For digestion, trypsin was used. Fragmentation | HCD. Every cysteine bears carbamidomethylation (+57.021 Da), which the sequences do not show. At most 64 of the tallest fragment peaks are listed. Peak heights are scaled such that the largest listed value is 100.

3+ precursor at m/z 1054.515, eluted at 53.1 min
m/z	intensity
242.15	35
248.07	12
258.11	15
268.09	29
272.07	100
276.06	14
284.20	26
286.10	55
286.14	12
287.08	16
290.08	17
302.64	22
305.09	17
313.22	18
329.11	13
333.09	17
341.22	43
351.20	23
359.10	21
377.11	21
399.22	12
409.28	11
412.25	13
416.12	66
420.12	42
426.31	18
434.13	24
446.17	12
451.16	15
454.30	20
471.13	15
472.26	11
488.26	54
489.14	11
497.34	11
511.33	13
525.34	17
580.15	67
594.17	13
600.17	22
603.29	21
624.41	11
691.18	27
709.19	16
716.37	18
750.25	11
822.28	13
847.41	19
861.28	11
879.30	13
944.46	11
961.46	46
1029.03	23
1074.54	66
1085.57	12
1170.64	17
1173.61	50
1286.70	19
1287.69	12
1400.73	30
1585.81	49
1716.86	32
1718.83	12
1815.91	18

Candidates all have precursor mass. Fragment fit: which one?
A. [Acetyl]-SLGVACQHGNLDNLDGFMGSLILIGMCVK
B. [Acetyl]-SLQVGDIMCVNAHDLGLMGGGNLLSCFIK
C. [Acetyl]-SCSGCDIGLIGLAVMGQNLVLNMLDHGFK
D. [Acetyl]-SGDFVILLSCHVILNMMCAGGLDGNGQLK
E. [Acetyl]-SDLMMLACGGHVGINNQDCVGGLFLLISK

C, that is, [Acetyl]-SCSGCDIGLIGLAVMGQNLVLNMLDHGFK. b and y ions matched: 1 for A, 0 for B, 23 for C, 0 for D and 0 for E.

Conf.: 99%
Assigned peaks: 351.20 [y3], 488.26 [y4], 603.29 [y5], 716.37 [y6], 847.41 [y7], 961.46 [y8], 1074.54 [y9], 1173.61 [y10], 1286.70 [y11], 1400.73 [y12], 1585.81 [y14], 1716.86 [y15], 1815.91 [y16], 1029.03 [y19++], 1085.57 [y20++], 1170.64 [y22++], 290.08 [b2], 377.11 [b3], 434.13 [b4], 594.17 [b5], 709.19 [b6], 822.28 [b7], 879.30 [b8], 272.07 [b2-H2O], 359.10 [b3-H2O], 416.12 [b4-H2O], 691.18 [b6-H2O], 861.28 [b8-H2O], 242.15 [int. GLA], 248.07 [int. CS], 276.06 [int. CD], 284.20 [int. IGL], 286.14 [int. DIG], 305.09 [int. CSG], 333.09 [int. GCD], 341.22 [int. GLIG], 399.22 [int. DIGL], 420.12 [int. SGCD], 446.17 [int. GCDI], 472.26 [int. LNML]